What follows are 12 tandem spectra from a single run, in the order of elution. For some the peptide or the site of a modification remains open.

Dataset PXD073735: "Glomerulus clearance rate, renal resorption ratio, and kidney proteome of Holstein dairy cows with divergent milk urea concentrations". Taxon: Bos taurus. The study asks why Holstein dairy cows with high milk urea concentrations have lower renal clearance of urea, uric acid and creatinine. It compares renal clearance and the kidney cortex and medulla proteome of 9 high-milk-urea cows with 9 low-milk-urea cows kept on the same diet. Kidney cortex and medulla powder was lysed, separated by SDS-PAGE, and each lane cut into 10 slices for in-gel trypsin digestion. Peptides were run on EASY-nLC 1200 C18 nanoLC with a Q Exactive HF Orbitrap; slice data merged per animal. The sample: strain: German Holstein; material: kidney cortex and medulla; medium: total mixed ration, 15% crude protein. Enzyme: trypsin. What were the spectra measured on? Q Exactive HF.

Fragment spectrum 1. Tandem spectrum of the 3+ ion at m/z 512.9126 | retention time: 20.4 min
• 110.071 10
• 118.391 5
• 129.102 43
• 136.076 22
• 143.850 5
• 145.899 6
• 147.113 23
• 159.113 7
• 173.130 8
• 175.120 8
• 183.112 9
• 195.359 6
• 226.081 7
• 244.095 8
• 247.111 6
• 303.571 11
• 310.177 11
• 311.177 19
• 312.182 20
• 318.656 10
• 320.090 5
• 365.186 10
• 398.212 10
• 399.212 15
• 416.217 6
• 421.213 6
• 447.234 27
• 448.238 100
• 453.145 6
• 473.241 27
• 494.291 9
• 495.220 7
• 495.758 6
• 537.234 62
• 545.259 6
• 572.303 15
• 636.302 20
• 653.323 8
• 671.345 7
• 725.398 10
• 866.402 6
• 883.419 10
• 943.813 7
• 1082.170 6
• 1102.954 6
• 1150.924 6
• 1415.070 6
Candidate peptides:
1) ENIKAN[Deamidated]TEVGDM[Oxidation]AK (75%)
2) anything else (25%)
Peak assignments: 537.234 [y5]; 129.102 [y1-18]; 147.113 [y1]; 636.302 [y6]; 572.303 [y6-64]; 318.656 [y6^2+]; 883.419 [b8-18]; 365.186 [y3]; 244.095 [b2]; 653.323 [b6-18]; 226.081 [b2-18]; 671.345 [b6]; 866.402 [y8]; 416.217 [y4-64]; 320.090 [int GDM[Oxidation]]

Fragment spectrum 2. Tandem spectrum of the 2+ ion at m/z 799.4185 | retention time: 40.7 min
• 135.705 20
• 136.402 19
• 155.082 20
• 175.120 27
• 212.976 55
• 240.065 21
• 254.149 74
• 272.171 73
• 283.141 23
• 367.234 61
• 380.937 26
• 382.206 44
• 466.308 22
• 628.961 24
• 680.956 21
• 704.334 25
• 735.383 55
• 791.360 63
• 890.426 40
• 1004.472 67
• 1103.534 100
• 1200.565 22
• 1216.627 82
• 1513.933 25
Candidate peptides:
1) GAPGVIVNVSSQAS[Formyl]QR (40%)
2) GAPGVIVNVSS[Formyl]QASQR (40%)
3) anything else (20%)
The peaks do not settle the modification site.
Peak assignments (first sequence): 1103.534 [y10]; 1216.627 [y11]; 254.149 [int PGV]; 1004.472 [y9]; 791.360 [y7]; 367.234 [int PGVI]; 735.383 [y14^2+]; 382.206 [b5]; 890.426 [y8]; 175.120 [y1]; 704.334 [y6]; 283.141 [b4]; 155.082 [int PG]

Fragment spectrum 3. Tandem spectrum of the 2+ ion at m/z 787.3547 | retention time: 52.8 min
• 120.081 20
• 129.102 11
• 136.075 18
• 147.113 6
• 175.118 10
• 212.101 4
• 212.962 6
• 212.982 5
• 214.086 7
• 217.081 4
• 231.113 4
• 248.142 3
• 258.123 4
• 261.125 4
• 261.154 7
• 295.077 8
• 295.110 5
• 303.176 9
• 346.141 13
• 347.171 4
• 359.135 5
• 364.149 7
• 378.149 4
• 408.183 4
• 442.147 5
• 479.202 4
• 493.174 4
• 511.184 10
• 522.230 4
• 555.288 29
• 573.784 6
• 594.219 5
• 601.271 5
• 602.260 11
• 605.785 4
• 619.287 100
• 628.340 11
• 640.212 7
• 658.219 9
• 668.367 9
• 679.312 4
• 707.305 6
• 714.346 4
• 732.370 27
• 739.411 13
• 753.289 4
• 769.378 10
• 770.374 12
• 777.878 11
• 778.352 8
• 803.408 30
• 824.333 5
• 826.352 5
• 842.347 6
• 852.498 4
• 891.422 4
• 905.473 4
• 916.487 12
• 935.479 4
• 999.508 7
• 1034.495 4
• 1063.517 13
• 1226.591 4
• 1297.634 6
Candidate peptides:
1) DTFMM[Dioxidation]IALPNM[Oxidation]NK (45%)
2) DTFM[Dioxidation]MIALPNM[Oxidation]NK (40%)
The peaks do not settle the modification site.
Peak assignments (first sequence): 619.287 [y5]; 803.408 [y7]; 555.288 [y5-64]; 732.370 [y6]; 120.081 [imm(F)]; 346.141 [b3-18]; 739.411 [y7-64]; 916.487 [y8]; 602.260 [y5-17]; 129.102 [y1-18]; 668.367 [y6-64]; 658.219 [b5]; 295.077 [int MM[Dioxidation]]; 778.352 [precursor-18^2+]; 364.149 [b3]; 640.212 [b5-18]; 261.154 [y2]; 573.784 [y10-64^2+]; 147.113 [y1]; 842.347 [b7]; 359.135 [int PNM[Oxidation]]; 824.333 [b7-18]; 442.147 [int FMM[Dioxidation]]; 217.081 [b2]; 605.785 [y10^2+]; 522.230 [y4]; 753.289 [b6-18]; 679.312 [y11^2+]; 852.498 [y8-64]; 212.101 [int PN]; 479.202 [int MM[Dioxidation]IA]

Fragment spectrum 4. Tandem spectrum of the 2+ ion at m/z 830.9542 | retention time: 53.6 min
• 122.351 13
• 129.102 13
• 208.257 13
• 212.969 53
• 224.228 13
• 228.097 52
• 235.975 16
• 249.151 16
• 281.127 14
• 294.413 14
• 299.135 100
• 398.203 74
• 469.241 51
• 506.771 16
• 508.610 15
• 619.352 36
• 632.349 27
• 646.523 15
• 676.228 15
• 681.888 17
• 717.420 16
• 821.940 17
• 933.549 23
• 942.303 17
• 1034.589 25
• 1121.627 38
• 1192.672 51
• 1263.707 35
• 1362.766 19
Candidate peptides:
1) [Formyl]-QAAVAASTSVKPIFSR (90%)
Modified residues: formylation on the N-terminus | Precursor mass error: -0.3 ppm
Peak assignments: 299.135 [b3]; 398.203 [b4]; 228.097 [b2]; 1192.672 [y11]; 469.241 [b5]; 1121.627 [y10]; 619.352 [y5]; 1263.707 [y12]; 632.349 [y12^2+]; 1034.589 [y9]; 933.549 [y8]; 1362.766 [y13]; 681.888 [y13^2+]; 821.940 [precursor-18^2+]; 717.420 [y14^2+]; 281.127 [b3-18]

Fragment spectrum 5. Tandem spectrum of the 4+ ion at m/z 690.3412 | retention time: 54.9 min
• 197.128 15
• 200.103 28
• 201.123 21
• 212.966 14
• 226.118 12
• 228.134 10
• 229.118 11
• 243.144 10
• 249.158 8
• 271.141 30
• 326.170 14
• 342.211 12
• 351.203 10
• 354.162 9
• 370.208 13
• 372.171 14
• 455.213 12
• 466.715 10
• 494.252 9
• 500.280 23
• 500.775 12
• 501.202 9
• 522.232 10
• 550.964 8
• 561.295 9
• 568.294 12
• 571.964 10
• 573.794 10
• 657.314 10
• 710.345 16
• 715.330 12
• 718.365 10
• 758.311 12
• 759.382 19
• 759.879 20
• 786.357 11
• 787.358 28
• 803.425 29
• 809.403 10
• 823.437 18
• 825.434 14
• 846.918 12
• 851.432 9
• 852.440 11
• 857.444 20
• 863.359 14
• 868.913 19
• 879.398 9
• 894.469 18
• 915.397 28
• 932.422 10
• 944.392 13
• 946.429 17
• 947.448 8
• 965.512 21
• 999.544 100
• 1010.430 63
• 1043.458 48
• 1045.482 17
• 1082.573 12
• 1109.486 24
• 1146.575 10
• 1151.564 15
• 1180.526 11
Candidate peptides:
1) VWAHYEEQPVEELM[Oxidation]PVLEEKER as its M+2 isotope (90%)
Modified residues: oxidation on M14
Peak assignments: 999.544 [y8]; 1043.458 [b8]; 803.425 [y6]; 787.358 [b6 13C]; 915.397 [b7]; 500.280 [y8^2+]; 857.444 [y14^2+]; 759.879 [y12^2+ 13C]; 759.382 [y12^2+]; 326.170 [int PVE]; 455.213 [int PVEE]; 715.330 [int PVEELM[Oxidation]]; 568.294 [int PVEEL]; 786.357 [b6]; 1146.575 [y9]; 657.314 [b5]; 571.964 [y14^3+]; 573.794 [y9^2+]; 522.232 [b8^2+]; 561.295 [y4]; 879.398 [b14^2+]; 494.252 [b4]

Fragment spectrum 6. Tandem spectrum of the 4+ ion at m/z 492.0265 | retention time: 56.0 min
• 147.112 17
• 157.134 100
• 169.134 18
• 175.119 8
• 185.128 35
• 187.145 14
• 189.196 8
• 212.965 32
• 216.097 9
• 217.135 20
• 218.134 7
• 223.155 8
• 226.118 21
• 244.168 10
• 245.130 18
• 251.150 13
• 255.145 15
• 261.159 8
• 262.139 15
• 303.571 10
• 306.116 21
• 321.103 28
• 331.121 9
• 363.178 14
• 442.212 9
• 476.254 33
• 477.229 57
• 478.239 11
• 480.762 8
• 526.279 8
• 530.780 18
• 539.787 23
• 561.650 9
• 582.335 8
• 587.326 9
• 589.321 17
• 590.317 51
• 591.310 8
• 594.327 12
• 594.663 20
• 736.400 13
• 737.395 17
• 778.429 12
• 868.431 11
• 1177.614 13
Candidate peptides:
1) ALPQHLKPFETLLSQN[Deamidated]K (75%)
2) ALPQHLKPFETLLSQ[Deamidated]NK (10%)
The peaks do not settle the modification site.
Peak assignments (first sequence): 157.134 [a2]; 477.229 [y4]; 590.317 [y5]; 185.128 [b2]; 594.663 [y15^3+ 13C]; 147.112 [y1]; 262.139 [y2]; 363.178 [int PQH]; 1177.614 [y10]; 778.429 [y13^2+]; 594.327 [y15^3+]

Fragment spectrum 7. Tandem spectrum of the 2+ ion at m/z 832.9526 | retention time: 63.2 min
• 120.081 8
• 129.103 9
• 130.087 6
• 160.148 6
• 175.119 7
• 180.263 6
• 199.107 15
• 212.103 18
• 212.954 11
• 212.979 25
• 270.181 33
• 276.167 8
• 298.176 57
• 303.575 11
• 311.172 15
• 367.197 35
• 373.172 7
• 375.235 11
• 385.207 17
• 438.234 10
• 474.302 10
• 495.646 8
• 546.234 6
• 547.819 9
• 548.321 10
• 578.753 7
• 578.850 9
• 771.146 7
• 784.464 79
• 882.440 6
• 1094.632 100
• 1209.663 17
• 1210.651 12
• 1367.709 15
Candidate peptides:
1) [Formyl]-VAVSADPNVPNVVVTR (90%)
Modified residues: formylation on the N-terminus | Precursor mass error: +0.8 ppm
Peak assignments: 1094.632 [y10]; 784.464 [y7]; 298.176 [b3]; 367.197 [b4-18]; 270.181 [a3]; 212.103 [int PN]; 1209.663 [y11]; 385.207 [b4]; 311.172 [int PNV]; 199.107 [b2]; 375.235 [y3]; 438.234 [b5-18]; 474.302 [y4]; 548.321 [y10^2+ 13C]; 547.819 [y10^2+]; 276.167 [y2]; 175.119 [y1]; 373.172 [int VSAD]

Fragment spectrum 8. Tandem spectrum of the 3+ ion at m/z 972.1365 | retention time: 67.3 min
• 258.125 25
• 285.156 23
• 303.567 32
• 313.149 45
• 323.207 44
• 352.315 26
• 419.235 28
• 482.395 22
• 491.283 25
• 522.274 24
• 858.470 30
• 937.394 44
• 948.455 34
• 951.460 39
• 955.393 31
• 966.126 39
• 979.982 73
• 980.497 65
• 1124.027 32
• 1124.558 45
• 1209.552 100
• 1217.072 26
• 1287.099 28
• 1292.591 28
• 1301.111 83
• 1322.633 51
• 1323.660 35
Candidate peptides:
1) APGSPAGEGSGSPPKWQIGEQEFEALMR as its M+1 isotope (60%)
2) anything else (40%)
Peak assignments: 1209.552 [y10]; 1301.111 [y24^2+]; 979.982 [y16^2+]; 1322.633 [y11]; 313.149 [b4]; 937.394 [b12-18]; 323.207 [int PPK]; 966.126 [precursor-17^3+]; 1124.027 [y20^2+]; 955.393 [b12]; 419.235 [y3]; 1292.591 [y24-17^2+]; 1217.072 [y22^2+]; 285.156 [a4]

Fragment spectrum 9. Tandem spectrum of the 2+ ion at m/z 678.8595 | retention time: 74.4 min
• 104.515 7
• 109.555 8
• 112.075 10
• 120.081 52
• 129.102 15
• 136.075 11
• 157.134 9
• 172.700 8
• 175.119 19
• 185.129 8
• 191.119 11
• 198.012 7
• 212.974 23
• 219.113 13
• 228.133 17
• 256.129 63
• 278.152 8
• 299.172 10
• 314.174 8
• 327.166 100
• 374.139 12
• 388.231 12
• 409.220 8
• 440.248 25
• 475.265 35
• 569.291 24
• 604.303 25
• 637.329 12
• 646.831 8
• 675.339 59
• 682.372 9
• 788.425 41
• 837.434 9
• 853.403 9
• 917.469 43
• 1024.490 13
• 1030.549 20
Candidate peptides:
1) [Formyl]-NLALELAESNVR (90%)
Modified residues: formylation on the N-terminus | Precursor mass error: -0.0 ppm
Peak assignments: 327.166 [b3]; 256.129 [b2]; 675.339 [y6]; 917.469 [y8]; 788.425 [y7]; 475.265 [y4]; 440.248 [b4]; 604.303 [y5]; 569.291 [b5]; 1030.549 [y9]; 175.119 [y1]; 228.133 [a2]; 388.231 [y3]; 299.172 [a3]; 157.134 [int LA-28]; 682.372 [b6]; 185.129 [int LA]

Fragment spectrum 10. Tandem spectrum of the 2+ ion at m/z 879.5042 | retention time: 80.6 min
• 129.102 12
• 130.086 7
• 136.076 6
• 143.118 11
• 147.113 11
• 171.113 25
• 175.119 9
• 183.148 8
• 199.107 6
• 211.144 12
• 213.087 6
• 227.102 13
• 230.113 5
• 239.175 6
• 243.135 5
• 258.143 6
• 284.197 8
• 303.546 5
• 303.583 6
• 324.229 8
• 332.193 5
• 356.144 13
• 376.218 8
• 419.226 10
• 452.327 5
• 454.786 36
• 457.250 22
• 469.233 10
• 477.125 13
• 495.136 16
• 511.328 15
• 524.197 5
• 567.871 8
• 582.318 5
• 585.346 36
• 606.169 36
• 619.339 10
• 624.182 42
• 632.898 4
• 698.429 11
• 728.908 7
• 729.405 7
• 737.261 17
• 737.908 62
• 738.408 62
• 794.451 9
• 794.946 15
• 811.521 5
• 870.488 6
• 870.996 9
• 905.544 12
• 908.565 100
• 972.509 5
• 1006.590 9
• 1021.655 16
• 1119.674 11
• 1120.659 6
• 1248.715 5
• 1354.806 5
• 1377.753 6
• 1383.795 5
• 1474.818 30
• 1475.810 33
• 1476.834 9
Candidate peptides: no confident match

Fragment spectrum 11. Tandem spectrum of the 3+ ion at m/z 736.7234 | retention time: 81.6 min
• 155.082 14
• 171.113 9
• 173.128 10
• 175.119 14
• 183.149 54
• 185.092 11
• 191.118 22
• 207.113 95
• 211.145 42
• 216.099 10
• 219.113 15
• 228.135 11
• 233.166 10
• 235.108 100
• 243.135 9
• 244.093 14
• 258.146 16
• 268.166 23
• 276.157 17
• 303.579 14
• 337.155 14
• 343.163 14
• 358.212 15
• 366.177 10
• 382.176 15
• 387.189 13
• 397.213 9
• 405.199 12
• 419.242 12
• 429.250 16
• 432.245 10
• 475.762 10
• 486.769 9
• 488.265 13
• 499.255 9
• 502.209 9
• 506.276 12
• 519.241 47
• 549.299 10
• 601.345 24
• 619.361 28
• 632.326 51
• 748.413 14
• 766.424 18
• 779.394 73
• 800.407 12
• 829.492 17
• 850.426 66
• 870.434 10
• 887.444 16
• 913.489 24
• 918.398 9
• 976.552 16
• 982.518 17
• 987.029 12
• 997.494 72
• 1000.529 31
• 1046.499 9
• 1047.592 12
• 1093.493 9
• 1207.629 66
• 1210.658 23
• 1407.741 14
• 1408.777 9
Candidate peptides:
1) YAFPLAHSLPIFAFLNEEK as its M+1 isotope (99%)
Modified residues: none
Peak assignments: 235.108 [b2]; 207.113 [a2]; 779.394 [y6]; 997.494 [y8]; 1207.629 [y10]; 850.426 [y7]; 183.149 [int PL-28]; 632.326 [y5]; 519.241 [y4]; 211.145 [int PL]; 1000.529 [b9]; 619.361 [int PLAHSL]; 913.489 [y16^2+]; 1210.658 [b11]; 191.118 [int AF-28]; 276.157 [y2]; 982.518 [b9-18]; 258.146 [y2-18]; 887.444 [b8]; 429.250 [int AFPL]; 219.113 [int AF]; 358.212 [int FPL]; 382.176 [b3]; 1407.741 [y12]; 244.093 [int NE]; 387.189 [y3-18]; 405.199 [y3]; 987.029 [y17^2+]; 800.407 [b7]; 419.242 [int PLAH]; 506.276 [int PLAHS]; 228.135 [int LN]; 216.099 [int NE-28]; 549.299 [b10^2+]; 499.255 [y8^2+]; 502.209 [y4-17]

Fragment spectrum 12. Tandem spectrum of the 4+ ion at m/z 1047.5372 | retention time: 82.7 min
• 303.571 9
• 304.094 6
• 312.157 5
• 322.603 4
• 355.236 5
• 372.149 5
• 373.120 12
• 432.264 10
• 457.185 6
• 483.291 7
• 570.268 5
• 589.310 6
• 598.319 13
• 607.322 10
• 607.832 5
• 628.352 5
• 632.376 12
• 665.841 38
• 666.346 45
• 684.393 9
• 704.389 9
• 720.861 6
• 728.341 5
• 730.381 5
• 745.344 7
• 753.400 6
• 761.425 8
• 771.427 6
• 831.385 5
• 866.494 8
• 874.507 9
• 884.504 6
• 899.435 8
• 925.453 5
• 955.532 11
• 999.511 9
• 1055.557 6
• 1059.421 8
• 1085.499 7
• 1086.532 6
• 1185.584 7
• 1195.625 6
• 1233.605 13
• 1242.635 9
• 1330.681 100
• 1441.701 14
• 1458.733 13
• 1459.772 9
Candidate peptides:
1) EALKELSLAGNSLGDEGAQLLC[Propionamide]ESLLQPGC[Propionamide]QLESLWVK as its M+3 isotope (85%)
2) anything else (15%)
Modified residues: propionamide on C22 and propionamide on C30
Peak assignments: 1330.681 [y11]; 666.346 [y11^2+ 13C]; 665.841 [y11^2+]; 1441.701 [y12-17]; 1458.733 [y12]; 598.319 [b12-18^2+]; 1233.605 [y10]; 632.376 [y5]; 955.532 [b9]; 607.322 [b12^2+]; 432.264 [y3]; 684.393 [b6]; 874.507 [y7]; 866.494 [b8-18]; 761.425 [y6]; 720.861 [y12-18^2+]; 1195.625 [b12-18]; 884.504 [b8]; 753.400 [b7-18]; 304.094 [int C[Propionamide]E]; 457.185 [int QPGC[Propionamide]]; 1055.557 [b21^2+]; 771.427 [b7]; 355.236 [int QLL]; 570.268 [int PGC[Propionamide]QL]